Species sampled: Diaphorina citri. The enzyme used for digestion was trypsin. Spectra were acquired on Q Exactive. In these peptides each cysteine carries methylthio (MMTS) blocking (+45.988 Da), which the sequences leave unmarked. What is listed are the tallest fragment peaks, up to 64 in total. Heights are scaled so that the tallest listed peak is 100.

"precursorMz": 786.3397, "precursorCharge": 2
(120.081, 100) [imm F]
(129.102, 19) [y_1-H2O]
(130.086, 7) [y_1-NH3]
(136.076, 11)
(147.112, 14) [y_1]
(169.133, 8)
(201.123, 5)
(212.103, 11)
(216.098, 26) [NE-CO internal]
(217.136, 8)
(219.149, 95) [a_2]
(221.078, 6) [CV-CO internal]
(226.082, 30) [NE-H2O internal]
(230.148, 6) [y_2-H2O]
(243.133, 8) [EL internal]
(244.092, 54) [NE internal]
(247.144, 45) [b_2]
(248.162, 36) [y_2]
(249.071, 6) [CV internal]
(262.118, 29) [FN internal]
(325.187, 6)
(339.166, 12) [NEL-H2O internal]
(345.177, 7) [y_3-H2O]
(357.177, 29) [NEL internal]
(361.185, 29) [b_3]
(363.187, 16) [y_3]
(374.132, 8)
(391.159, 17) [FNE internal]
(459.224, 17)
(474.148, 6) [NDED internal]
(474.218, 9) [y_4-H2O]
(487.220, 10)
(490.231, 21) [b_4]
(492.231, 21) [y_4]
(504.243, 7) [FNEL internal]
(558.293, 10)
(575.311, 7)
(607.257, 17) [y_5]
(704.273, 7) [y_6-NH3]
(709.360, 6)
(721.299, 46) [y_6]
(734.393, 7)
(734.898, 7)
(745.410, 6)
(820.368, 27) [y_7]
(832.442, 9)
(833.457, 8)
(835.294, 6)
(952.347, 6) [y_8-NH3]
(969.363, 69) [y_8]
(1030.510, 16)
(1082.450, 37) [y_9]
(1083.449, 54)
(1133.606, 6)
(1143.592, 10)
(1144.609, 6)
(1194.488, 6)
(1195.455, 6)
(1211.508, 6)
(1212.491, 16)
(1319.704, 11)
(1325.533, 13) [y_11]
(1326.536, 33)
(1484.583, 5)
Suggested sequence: VFNELCVNDEDTK
Estimated probability: 0.99
Formula: C65H102N16O25S2 | Explained intensity: 73% | Bond coverage: 11 of 12 | Protein: Apolipophorins (LOC103518760, A0A3Q0JGS1) | Protein positions: 99-111 | Protein's organism: Diaphorina citri | Neutral mass: 1570.665 Da